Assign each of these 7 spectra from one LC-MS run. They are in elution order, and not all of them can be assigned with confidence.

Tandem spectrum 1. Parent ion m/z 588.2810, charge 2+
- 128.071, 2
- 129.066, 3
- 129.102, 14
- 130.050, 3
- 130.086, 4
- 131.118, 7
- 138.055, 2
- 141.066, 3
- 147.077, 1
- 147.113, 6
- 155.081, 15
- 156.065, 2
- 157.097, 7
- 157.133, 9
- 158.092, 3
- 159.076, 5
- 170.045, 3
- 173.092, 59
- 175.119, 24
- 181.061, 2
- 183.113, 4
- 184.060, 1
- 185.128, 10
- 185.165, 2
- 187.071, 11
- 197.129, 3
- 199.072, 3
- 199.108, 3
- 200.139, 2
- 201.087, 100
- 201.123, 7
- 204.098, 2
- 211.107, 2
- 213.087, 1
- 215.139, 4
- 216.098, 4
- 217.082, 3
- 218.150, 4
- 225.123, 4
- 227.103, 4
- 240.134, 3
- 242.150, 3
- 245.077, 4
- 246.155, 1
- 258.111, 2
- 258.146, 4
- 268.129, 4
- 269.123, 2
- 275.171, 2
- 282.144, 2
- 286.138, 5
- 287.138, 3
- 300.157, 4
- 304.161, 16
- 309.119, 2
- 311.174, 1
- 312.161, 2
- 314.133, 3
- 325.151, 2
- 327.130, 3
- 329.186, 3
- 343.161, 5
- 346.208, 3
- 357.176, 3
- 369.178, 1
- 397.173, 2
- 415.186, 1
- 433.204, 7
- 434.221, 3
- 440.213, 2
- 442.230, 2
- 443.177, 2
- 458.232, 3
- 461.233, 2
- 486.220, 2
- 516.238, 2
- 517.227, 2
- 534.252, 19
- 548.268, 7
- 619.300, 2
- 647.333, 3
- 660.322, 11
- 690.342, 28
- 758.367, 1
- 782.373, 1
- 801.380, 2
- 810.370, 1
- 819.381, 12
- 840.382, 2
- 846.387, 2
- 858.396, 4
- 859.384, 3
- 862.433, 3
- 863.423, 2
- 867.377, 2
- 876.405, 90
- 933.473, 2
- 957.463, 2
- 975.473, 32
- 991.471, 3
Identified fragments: 129.102 = int(VG-CO) | 157.097 = int(VG) | 158.092 = y1-NH3 | 159.076 = int(GE-CO) | 173.092 = a2 | 175.119 = y1 | 187.071 = int(GE) | 201.087 = b2 | 240.134 = int(K[Formyl]T-H2O) | 258.146 = int(K[Formyl]T) | 268.129 = int(EK[Formyl]-H2O) | 282.144 = b3-H2O | 286.138 = int(EK[Formyl]) | 287.138 = y2-NH3 | 300.157 = b3 | 304.161 = y2 | 325.151 = int(GEK[Formyl]-H2O) | 343.161 = int(GEK[Formyl]) | 357.176 = b4 | 433.204 = y3 | 442.230 = int(VGEK[Formyl]) | 486.220 = b5 | 516.238 = y4-H2O | 517.227 = y4-NH3 | 534.252 = y4 | 690.342 = y5 | 801.380 = y6-H2O | 819.381 = y6 | 858.396 = y7-H2O | 859.384 = y7-NH3 | 876.405 = y7 | 957.463 = y8-H2O | 975.473 = y8
Assignment: AEVGEK[Formyl]TEER, fairly confident, 90%
Stretches of unproven order: A1-E2

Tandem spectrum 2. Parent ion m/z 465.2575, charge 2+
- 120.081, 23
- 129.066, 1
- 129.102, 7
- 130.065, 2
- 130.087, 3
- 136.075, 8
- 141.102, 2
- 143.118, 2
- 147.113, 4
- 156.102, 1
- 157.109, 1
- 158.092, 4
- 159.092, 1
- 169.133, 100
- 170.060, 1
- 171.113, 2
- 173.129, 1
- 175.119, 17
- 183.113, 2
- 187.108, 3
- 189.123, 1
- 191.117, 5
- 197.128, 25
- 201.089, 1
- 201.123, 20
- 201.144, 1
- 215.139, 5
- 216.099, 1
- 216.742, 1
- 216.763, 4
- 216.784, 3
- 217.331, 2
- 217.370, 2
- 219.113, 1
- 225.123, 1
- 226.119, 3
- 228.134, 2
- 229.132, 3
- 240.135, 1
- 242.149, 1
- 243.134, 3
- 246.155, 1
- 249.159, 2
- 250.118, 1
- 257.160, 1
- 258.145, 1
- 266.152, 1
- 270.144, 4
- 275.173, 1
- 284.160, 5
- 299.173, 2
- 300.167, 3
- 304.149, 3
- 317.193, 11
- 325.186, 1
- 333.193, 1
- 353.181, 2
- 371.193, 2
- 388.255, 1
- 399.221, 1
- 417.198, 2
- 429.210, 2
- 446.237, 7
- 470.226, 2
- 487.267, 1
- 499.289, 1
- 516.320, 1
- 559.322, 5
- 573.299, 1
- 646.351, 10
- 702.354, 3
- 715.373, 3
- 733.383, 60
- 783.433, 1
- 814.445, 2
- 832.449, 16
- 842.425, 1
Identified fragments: 157.109 = y1-H2O | 158.092 = y1-NH3 | 169.133 = a2 | 173.129 = int(SI-CO) | 175.119 = y1 | 183.113 = int(SI-H2O) | 187.108 = int(VS) | 197.128 = b2 | 201.123 = int(SI) | 215.139 = int(IE-CO) | 225.123 = int(IE-H2O) | 229.132 = y2-NH3 | 243.134 = int(IE) | 246.155 = y2 | 266.152 = b3-H2O | 284.160 = b3 | 300.167 = y3-NH3 | 317.193 = y3 | 353.181 = b4-H2O | 371.193 = b4 | 417.198 = int(SSIE) | 429.210 = y4-NH3 | 446.237 = y4 | 559.322 = y5 | 646.351 = y6 | 715.373 = y7-H2O | 733.383 = y7 | 814.445 = y8-H2O | 832.449 = y8
Assignment: PVSSIEAAR, confident, 99%
Stretches of unproven order: none

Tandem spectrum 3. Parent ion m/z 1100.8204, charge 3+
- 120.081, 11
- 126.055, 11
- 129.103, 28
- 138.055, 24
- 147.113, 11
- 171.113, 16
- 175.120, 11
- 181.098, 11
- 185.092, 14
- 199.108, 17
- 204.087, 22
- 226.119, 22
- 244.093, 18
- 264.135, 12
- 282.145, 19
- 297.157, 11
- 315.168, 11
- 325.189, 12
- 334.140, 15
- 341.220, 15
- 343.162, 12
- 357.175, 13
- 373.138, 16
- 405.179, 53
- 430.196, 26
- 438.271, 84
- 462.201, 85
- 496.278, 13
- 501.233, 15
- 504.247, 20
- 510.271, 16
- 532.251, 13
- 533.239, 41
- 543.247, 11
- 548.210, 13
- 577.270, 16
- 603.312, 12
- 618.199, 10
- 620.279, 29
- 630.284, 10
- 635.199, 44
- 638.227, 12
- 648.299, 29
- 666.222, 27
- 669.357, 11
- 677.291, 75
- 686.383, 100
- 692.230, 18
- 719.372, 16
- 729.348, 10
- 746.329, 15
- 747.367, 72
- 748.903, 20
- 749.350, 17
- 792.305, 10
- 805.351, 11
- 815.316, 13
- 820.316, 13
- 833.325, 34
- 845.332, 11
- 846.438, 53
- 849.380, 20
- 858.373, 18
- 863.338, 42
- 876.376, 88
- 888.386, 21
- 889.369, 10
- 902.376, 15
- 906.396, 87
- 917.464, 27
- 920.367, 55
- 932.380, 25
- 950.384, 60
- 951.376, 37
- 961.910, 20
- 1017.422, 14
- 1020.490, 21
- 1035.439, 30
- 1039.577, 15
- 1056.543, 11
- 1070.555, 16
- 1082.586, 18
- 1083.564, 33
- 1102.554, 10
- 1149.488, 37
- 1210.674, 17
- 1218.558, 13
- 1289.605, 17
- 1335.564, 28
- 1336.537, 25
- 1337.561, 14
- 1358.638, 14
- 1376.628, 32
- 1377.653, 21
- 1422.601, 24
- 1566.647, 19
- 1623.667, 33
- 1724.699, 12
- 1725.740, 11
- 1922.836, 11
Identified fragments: 120.081 = immonium F | 129.103 = y1-H2O | 147.113 = y1 | 171.113 = int(AV) | 181.098 = int(PT-H2O) | 185.092 = int(SP) | 199.108 = int(PT) | 226.119 = b2-H2O | 244.093 = int(EN) | 297.157 = b3-H2O | 315.168 = b3 | 334.140 = int(ADF) | 341.220 = int(AVVA) | 343.162 = int(VAGD) | 357.175 = int(ASPT) | 373.138 = int(ENE) | 405.179 = y3 | 430.196 = b4 | 462.201 = y4 | 501.233 = int(PTTGGS) | 533.239 = y5 | 577.270 = b5 | 620.279 = y6 | 630.284 = b6-H2O | 648.299 = b6 | 677.291 = y7 | 719.372 = a7 | 729.348 = b7-H2O | 747.367 = b7 | 846.438 = b8 | 849.380 = y9 | 888.386 = y10-H2O | 889.369 = y10-NH3 | 906.396 = y10 | 917.464 = b9 | 961.910 = y21 2+ | 1017.422 = y11-H2O | 1035.439 = y11 | 1149.488 = y12 | 1218.558 = b12 | 1289.605 = b13 | 1335.564 = y14 | 1358.638 = b14-H2O | 1376.628 = b14 | 1422.601 = y15 | 1566.647 = y17 | 1623.667 = y18 | 1724.699 = y19 | 1922.836 = y21
Assignment: DKADFAVVAGDEASPTTGGSSGENEGTAGSAGPC[+58.0055]K at M+2, fairly confident, 90%

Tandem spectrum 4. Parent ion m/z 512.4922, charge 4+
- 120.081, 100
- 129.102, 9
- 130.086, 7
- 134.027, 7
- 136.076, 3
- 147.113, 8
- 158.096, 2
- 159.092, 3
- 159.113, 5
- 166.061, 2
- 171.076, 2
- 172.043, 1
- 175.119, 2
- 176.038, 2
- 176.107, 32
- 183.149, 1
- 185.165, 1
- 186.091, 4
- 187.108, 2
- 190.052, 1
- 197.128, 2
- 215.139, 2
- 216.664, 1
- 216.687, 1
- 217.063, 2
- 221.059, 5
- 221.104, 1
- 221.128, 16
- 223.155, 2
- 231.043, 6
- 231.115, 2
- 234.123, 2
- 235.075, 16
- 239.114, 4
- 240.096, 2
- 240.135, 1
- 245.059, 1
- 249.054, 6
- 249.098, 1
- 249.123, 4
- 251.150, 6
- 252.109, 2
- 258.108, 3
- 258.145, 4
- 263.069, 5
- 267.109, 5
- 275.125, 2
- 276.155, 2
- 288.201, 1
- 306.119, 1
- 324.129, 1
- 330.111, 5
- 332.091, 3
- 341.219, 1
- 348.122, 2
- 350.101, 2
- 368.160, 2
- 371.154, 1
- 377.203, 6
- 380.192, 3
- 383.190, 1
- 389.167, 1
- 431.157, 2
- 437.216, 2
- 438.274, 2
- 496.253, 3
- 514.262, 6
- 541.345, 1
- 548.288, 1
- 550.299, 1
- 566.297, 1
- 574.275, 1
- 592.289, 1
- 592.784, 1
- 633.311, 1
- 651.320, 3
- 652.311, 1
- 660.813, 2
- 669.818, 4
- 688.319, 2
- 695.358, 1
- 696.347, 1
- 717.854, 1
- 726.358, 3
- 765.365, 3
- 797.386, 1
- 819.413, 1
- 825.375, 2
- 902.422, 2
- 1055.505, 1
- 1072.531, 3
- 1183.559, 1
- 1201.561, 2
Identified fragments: 120.081 = immonium F | 129.102 = y1-H2O | 130.086 = y1-NH3 | 147.113 = y1 | 159.113 = int(SV-CO) | 187.108 = int(SV) | 221.059 = int(C[+58.0055]S-CO) | 221.104 = int(HT-H2O) | 221.128 = a2 | 223.155 = int(LH-CO) | 231.043 = int(C[+58.0055]S-H2O) | 231.115 = b2-H2O | 235.075 = int(TC[+58.0055]-CO) | 239.114 = int(HT) | 245.059 = int(TC[+58.0055]-H2O) | 249.054 = int(C[+58.0055]S) | 249.098 = int(HE-H2O) | 249.123 = b2 | 251.150 = int(LH) | 252.109 = int(HN) | 258.145 = y2-H2O | 263.069 = int(TC[+58.0055]) | 267.109 = int(HE) | 275.125 = int(HH) | 276.155 = y2 | 306.119 = int(HEG-H2O) | 324.129 = int(HEG) | 330.111 = int(C[+58.0055]SV-H2O) | 332.091 = int(TC[+58.0055]S-H2O) | 348.122 = int(C[+58.0055]SV) | 350.101 = int(TC[+58.0055]S) | 377.203 = y3 | 380.192 = int(LHE) | 383.190 = y6 2+ | 389.167 = int(HNH) | 437.216 = int(LHEG) | 496.253 = y4-H2O | 514.262 = y4 | 592.289 = y10-H2O 2+ | 633.311 = y5-H2O | 651.320 = y5 | 660.813 = y11-H2O 2+ | 669.818 = y11 2+ | 717.854 = y12-NH3 2+ | 726.358 = y12 2+ | 765.365 = y6 | 819.413 = y14 2+ | 902.422 = y7 | 1055.505 = y9-NH3 | 1072.531 = y9 | 1183.559 = y10-H2O | 1201.561 = y10
Assignment: FTC[+58.0055]SVLHEGLHNHHTEK, fairly confident, 90%

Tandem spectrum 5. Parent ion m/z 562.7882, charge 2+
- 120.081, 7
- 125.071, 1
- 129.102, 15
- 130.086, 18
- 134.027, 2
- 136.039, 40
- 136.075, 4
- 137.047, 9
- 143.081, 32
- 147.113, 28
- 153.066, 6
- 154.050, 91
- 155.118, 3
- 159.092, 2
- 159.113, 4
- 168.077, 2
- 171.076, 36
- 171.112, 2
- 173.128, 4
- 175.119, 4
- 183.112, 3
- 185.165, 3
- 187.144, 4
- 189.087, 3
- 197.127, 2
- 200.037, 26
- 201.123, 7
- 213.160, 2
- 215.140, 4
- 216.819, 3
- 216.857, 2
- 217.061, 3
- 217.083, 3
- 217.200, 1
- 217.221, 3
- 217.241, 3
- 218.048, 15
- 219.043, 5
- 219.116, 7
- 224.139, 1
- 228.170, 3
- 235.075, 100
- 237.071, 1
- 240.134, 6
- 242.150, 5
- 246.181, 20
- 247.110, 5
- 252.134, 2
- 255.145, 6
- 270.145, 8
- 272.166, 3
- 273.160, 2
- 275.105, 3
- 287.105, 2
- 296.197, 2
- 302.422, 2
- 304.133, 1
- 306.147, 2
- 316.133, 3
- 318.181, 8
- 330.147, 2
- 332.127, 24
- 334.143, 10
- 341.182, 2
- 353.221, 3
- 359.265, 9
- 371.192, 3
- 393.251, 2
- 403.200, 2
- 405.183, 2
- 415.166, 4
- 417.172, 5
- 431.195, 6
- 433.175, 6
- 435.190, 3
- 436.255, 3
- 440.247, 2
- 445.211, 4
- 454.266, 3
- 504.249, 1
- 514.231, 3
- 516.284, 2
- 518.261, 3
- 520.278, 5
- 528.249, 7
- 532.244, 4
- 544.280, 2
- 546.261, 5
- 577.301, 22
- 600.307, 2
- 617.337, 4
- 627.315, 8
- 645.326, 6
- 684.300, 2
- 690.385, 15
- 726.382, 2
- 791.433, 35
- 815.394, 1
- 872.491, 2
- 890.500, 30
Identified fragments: 129.102 = y1-H2O | 130.086 = y1-NH3 | 147.113 = y1 | 171.076 = b2-CH4SO | 217.061 = b2-H2O | 228.170 = y2-H2O | 235.075 = b2 | 246.181 = y2 | 270.145 = b3-CH4SO | 306.147 = a3 | 316.133 = b3-H2O | 332.127 = int(LGC[+58.0055]) | 334.143 = b3 | 359.265 = y3 | 371.192 = b4-CH4SO | 431.195 = int(GC[+58.0055]LV) | 433.175 = int(TLGC[+58.0055]) | 435.190 = b4 | 445.211 = int(LGC[+58.0055]L) | 520.278 = y4 | 577.301 = y5 | 690.385 = y6 | 791.433 = y7 | 815.394 = b8-CH4SO | 872.491 = y8-H2O | 890.500 = y8
Assignment: SM[+15.9949]VTLGC[+58.0055]LVK, fairly confident, 90%

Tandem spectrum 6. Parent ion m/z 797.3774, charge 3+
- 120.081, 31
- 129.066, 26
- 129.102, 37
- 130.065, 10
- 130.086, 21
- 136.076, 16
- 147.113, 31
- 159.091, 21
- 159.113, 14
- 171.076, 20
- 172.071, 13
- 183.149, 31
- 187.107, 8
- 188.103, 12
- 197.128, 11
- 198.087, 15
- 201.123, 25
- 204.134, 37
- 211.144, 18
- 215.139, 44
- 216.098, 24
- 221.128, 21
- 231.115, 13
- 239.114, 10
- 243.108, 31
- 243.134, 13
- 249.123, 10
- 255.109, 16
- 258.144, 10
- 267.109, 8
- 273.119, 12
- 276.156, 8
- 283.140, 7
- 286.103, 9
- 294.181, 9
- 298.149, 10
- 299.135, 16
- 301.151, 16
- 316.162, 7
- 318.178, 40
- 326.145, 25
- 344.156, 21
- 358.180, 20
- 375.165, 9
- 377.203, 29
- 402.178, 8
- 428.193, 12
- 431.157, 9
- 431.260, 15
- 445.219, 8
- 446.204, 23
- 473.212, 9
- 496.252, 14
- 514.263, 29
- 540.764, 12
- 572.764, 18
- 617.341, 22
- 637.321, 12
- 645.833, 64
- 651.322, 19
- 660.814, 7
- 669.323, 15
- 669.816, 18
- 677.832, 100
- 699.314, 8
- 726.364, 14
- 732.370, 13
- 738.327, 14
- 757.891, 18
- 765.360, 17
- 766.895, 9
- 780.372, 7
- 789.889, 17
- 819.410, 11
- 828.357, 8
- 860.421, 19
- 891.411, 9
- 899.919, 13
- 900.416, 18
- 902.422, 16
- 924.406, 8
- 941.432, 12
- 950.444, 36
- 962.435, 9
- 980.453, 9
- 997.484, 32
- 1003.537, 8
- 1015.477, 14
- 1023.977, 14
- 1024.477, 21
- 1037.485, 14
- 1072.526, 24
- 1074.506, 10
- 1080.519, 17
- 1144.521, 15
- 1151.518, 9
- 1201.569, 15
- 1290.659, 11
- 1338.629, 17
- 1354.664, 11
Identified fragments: 120.081 = immonium F | 129.066 = b2 | 129.102 = y1-H2O | 130.086 = y1-NH3 | 147.113 = y1 | 243.108 = b3 | 249.123 = y4-NH3 2+ | 255.109 = int(GNT-H2O) | 258.144 = y2-H2O | 273.119 = int(GNT) | 276.156 = y2 | 316.162 = a4 | 326.145 = b4-H2O | 344.156 = b4 | 377.203 = y3 | 473.212 = b5-H2O | 496.252 = y4-H2O | 514.263 = y4 | 651.322 = y5 | 660.814 = y11-H2O 2+ | 669.816 = y11 2+ | 726.364 = y12 2+ | 765.360 = y6 | 766.895 = y13-H2O 2+ | 819.410 = y14 2+ | 891.411 = y15-NH3 2+ | 899.919 = y15 2+ | 900.416 = y15 2+ iso1 | 902.422 = y7 | 941.432 = y16-H2O 2+ | 950.444 = y16 2+ | 1023.977 = y17 2+ | 1024.477 = y17 2+ iso1 | 1072.526 = y9 | 1074.506 = y18 2+ | 1151.518 = y20-NH3 2+ | 1201.569 = y10 | 1338.629 = y11
Assignment: AGNTFTC[+58.0055]SVLHEGLHNHHTEK, fairly confident, 90%

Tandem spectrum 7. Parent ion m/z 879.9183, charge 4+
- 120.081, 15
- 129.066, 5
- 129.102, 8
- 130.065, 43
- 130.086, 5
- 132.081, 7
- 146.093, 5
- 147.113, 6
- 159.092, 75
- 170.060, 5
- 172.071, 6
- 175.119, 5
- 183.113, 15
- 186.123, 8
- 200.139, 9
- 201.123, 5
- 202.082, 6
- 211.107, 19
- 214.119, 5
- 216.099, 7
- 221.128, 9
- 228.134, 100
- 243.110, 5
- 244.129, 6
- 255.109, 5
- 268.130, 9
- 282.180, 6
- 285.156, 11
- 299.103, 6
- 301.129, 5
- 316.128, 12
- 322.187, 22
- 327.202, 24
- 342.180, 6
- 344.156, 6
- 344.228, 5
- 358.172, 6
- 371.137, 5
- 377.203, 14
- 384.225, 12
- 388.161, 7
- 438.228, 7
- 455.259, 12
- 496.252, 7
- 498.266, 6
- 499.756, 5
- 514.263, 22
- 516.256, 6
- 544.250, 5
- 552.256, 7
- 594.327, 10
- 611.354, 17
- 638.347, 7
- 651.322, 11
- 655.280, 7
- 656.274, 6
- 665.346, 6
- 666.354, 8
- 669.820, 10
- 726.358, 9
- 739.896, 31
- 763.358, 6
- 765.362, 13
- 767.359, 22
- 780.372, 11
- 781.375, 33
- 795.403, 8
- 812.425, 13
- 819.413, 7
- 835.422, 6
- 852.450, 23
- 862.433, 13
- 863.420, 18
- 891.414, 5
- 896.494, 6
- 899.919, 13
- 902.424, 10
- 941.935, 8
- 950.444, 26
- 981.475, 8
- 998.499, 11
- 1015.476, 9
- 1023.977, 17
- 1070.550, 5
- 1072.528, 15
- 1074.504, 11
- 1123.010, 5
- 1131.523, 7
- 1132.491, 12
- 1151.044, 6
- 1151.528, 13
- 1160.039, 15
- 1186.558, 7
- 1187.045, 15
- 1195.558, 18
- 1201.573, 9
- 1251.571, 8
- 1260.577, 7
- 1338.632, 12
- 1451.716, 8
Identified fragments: 120.081 = immonium F | 129.066 = int(AG) | 129.102 = y1-H2O | 130.086 = y1-NH3 | 147.113 = y1 | 159.092 = immonium W | 172.071 = int(GN) | 186.123 = int(NV-CO) | 200.139 = a2 | 202.082 = int(SN) | 211.107 = b2-NH3 | 214.119 = int(NV) | 216.099 = int(NT) | 228.134 = b2 | 243.110 = int(AGN) | 244.129 = int(K[+27.9949]S) | 285.156 = int(QK[+27.9949]) | 301.129 = int(NW) | 316.128 = int(WE) | 327.202 = b3 | 342.180 = int(NVQ) | 344.156 = int(AGNT) | 358.172 = int(K[+27.9949]SN) | 377.203 = y3 | 384.225 = int(VQK[+27.9949]) | 388.161 = int(SNW) | 455.259 = b4 | 496.252 = y4-H2O | 498.266 = int(NVQK[+27.9949]) | 499.756 = b8 2+ | 514.263 = y4 | 544.250 = int(K[+27.9949]SNW) | 594.327 = b5-NH3 | 611.354 = b5 | 651.322 = y5 | 669.820 = y11 2+ | 726.358 = y12 2+ | 765.362 = y6 | 795.403 = b7-NH3 | 812.425 = b7 | 819.413 = y14 2+ | 891.414 = y15-NH3 2+ | 899.919 = y15 2+ | 902.424 = y7 | 941.935 = y16-NH3 2+ | 950.444 = y16 2+ | 981.475 = b8-NH3 | 998.499 = b8 | 1023.977 = y17 2+ | 1072.528 = y9 | 1074.504 = y18 2+ | 1123.010 = y19-NH3 2+ | 1131.523 = y19 2+ | 1151.528 = y20-NH3 2+ | 1160.039 = y20 2+ | 1186.558 = y21-H2O 2+ | 1187.045 = y21-NH3 2+ | 1195.558 = y21 2+ | 1201.573 = y10 | 1251.571 = b22 2+ | 1338.632 = y11 | 1451.716 = y12
Assignment: LNVQK[+27.9949]SNWEAGNTFTC[+58.0055]SVLHEGLHNHHTEK, tentative, 40%; or none of these, tentative, 60%

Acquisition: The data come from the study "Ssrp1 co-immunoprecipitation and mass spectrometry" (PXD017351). The sample was taken from Mus musculus. Sample conditions: strain: E14 embryonic stem cells; material: cells; treatment: control: 3HA tag only (empty pCAG-3HA); extract: anti-HA immunoprecipitation. The peptides come from proteins digested with trypsin. MS instrument: Q Exactive | fragmentation: HCD.